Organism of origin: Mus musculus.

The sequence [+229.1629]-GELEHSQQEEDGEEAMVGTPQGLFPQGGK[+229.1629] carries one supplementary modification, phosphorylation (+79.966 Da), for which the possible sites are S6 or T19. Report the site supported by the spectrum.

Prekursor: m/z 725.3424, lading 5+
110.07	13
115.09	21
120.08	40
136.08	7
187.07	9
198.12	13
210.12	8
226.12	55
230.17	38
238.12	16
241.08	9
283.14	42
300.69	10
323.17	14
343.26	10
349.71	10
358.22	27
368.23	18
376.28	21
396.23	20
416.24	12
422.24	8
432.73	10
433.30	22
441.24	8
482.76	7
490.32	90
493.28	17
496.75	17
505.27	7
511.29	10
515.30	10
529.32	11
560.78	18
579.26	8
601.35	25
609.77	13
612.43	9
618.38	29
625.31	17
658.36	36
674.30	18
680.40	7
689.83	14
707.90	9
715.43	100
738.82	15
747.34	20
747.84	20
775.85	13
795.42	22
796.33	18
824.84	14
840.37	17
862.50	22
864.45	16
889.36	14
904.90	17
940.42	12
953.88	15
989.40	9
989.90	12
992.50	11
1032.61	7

So it is S6: [+229.1629]-GELEHS[+79.9663]QQEEDGEEAMVGTPQGLFPQGGK[+229.1629]. Agreement with b9^2+ at 674.30, b10^2+ at 738.82 and b11^2+ at 796.33 is found for S6 but not for T19.

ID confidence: 0.99
Annotation:
imm. H	110.07
imm. F	120.08
internal-GE	187.07
internal-PQ-28	198.12
internal-PQ	226.12
tag ion	230.17
internal-PQG	283.14
y5-17^2+	349.71
y5^2+	358.22
y1	376.28
internal-PQGL	396.23
b2	416.24
b6-98^2+	432.73
y2	433.30
y3	490.32
b7-98^2+	496.75
b3	529.32
b8-98^2+	560.78
y4-17	601.35
b8^2+	609.77
y4	618.38
b9-98^2+	625.31
b4	658.36
b9^2+	674.30
b10-98^2+	689.83
y5	715.43
b10^2+	738.82
b11-98^2+	747.34
b11-98^2+ isotope	747.84
b12-98^2+	775.85
b5	795.42
b11^2+	796.33
b12^2+	824.84
b13-98^2+	840.37
y6	862.50
b6-98	864.45
b13^2+	889.36
b14-98^2+	904.90
b15-98^2+	940.42
b14^2+	953.88
b15^2+	989.40
b15^2+ isotope	989.90
b7-98	992.50
y8	1032.61